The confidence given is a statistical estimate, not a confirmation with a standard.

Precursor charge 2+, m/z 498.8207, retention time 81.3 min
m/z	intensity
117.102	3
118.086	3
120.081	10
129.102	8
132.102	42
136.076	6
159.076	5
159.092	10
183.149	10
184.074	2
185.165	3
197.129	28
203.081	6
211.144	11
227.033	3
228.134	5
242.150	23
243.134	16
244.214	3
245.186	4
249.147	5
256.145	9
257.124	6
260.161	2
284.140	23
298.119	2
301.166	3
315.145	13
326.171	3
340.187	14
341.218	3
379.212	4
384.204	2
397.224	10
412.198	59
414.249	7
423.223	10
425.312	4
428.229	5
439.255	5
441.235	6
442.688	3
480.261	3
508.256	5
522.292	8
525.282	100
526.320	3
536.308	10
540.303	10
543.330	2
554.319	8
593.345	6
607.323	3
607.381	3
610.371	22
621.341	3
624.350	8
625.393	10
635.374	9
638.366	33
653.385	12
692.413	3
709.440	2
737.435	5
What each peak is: 132.102 -> y1 +I; 245.186 -> y2 +I; 197.129 -> b2 +VP; 439.255 -> b4 +LE; 540.303 -> b5 +T; 653.385 -> b6 +I; 522.292 -> b5-18; 635.374 -> b6-18; 625.393 -> a6
Peptide: VPLETIVII
Chance of being right: 99%
Modified residues: none | Formula: C48H85N9O13 | Bonds covered: 6 of 8 | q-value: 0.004 | Observed mass: 995.627 Da | Stretches of unproven order: V1-P2, L3-E4

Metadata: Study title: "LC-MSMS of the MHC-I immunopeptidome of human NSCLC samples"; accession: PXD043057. The sample derives from Homo sapiens. Sample conditions: material: lung tumor tissue; clinical group: non-small cell lung carcinoma; extract: MHC class I immunoprecipitation (W6/32), eluted peptides. Proteolytic digestion was not part of the sample preparation. The measurements were made on orbitrap.